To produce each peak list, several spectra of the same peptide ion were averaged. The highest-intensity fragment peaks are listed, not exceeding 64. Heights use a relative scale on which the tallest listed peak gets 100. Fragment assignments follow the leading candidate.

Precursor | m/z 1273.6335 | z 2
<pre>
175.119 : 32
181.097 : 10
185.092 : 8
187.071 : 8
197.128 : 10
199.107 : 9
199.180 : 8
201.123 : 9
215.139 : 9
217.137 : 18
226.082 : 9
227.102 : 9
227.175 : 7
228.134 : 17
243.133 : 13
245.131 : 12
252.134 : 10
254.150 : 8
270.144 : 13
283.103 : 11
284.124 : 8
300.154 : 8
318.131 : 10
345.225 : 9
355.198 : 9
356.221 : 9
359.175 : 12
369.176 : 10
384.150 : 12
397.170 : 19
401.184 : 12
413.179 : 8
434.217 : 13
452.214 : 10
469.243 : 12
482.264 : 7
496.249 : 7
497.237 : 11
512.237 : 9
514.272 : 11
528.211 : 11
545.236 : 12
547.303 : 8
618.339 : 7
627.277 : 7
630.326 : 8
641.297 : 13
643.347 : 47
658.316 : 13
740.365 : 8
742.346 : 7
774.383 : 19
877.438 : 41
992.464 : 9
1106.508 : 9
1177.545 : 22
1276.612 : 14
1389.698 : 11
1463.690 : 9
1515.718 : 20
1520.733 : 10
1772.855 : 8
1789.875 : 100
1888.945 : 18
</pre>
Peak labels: 1789.875 is y17, 877.438 is y8, 175.119 is y1, 1177.545 is y11, 1888.945 is y18, 217.137 is a2, 228.134 is internal-LN, 1276.612 is y12, 270.144 is internal-PTA, 658.316 is b6, 434.217 is y4, 641.297 is b6-NH3, 245.131 is b2, 545.236 is b5, 359.175 is b3, 401.184 is internal-PTAM, 514.272 is internal-PTAML, 1389.698 is y13, 528.211 is b5-NH3, 252.134 is internal-PTA-H2O, 197.128 is internal-VP, 1520.733 is y14, 181.097 is internal-PT-H2O, 1106.508 is y10, 199.107 is internal-PT, 992.464 is y9, 547.303 is y5, 300.154 is internal-EGI, 1772.855 is y17-NH3, 187.071 is internal-EG, 630.326 is a6, 740.365 is b7-NH3, 618.339 is y6
Match: MLNEGIVPTAMLVANDQMALGAMR
Est. probability: 0.99
PTMs: none
Molecular formula: C107H184N30O33S4
Theoretical neutral mass: 2545.2525 Da
Bond coverage: 16 of 23
From protein: Lactose operon repressor (lacI, P03023)
Protein positions: 232-255
Protein's organism: Escherichia coli

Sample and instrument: The biological source of the sample is Escherichia coli. The technique used to fragment the peptides was HCD.